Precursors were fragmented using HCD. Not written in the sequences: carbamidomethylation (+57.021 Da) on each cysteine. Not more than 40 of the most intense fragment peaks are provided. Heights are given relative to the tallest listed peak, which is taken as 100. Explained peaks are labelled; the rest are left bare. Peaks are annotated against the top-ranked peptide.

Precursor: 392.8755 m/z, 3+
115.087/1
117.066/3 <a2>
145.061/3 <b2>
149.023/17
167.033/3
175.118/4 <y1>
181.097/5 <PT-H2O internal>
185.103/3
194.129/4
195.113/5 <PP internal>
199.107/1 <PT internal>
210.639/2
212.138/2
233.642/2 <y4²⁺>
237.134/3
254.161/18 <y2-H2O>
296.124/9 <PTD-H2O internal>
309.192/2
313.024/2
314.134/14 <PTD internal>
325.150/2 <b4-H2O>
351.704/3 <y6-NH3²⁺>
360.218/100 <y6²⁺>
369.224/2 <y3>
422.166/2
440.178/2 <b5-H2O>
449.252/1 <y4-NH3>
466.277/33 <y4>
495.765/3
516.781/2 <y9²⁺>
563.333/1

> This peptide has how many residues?
11 amino acid residues.

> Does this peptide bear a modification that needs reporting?
No, none to report.

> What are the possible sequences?
1. SGPTDPRPPPR (0.99)

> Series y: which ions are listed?
y1, y3, y4, y6 and y9.

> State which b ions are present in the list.
b2.